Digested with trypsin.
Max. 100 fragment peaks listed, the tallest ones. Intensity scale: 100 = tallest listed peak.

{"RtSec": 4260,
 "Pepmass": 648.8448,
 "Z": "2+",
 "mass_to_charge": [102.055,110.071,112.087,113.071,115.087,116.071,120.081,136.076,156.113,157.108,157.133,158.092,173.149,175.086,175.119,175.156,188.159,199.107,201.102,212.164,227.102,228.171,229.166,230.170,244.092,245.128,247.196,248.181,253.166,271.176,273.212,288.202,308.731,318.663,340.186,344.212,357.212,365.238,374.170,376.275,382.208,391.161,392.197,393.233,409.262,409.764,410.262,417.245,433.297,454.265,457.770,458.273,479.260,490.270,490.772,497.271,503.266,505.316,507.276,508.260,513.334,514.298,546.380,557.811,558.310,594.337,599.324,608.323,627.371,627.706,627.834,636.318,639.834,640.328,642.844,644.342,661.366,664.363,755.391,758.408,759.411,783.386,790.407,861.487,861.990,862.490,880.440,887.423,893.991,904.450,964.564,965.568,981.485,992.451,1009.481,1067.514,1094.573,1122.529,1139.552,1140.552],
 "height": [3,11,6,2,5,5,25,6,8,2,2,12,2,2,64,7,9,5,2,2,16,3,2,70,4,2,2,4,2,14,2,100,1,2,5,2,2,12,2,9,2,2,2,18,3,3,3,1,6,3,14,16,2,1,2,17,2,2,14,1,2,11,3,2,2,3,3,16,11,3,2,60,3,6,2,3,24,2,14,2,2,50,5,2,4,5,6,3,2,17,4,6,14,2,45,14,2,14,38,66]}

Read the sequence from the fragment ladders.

The uncharged mass of the precursor at m/z 648.8448 (2+) is 1295.675 Da.

y ions read from the C-terminal end; the starting point is water plus a proton (19.018):
y1 175.119: +156.101 = R
y2 288.202: +113.083 = L/I
y3 417.245: +129.043 = E
y4 514.298: +97.053 = P
y5 661.366: +147.068 = F
y6 790.407: +129.041 = E
y7 904.450: +114.043 = N
Subtracting the last y ion from MH+: 392.23 = Y with the terminal +229.16

Stepping through the b ions from the N-terminus, beginning from a proton (1.007):
b1 393.233: +392.226 = Y with the terminal +229.16
b2 507.276: +114.043 = N
b3 636.318: +129.042 = E
b4 783.386: +147.068 = F
b5 880.440: +97.054 = P
b6 1009.481: +129.041 = E
From the last b ion to the whole peptide (MH+ - H2O): 269.19 = possibly L/I + R

Peptide matched to the spectrum: [+229.1629]-YNEFPELR, computed mass 1295.671 Da. The masses do not tell L from I, so that choice is not read from the ladders.

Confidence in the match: 0.99
Labelled peaks: Imm-E = 102.06 | Imm-R-NH3 = 112.09 | Imm-F = 120.08 | Imm-Y = 136.08 | y1-H2O = 157.11 | y1-NH3 = 158.09 | y1 = 175.12 | int. PE-CO = 199.11 | int. PE = 227.10 | whole tag = 230.17 | int. NE = 244.09 | int. FP = 245.13 | y2-NH3 = 271.18 | y2 = 288.20 | int. PEL = 340.19 | a1 = 365.24 | int. EFP = 374.17 | int. NEF = 391.16 | b1 = 393.23 | y3 = 417.25 | y4-NH3 = 497.27 | b2 = 507.28 | y4 = 514.30 | a3 = 608.32 | b3 = 636.32 | p-H2O 2+ = 639.83 | p-NH3 2+ = 640.33 | y5-NH3 = 644.34 | y5 = 661.37 | a4 = 755.39 | b4 = 783.39 | y6 = 790.41 | b5 = 880.44 | y7-NH3 = 887.42 | y7 = 904.45 | a6 = 981.49 | b6-NH3 = 992.45 | b6 = 1009.48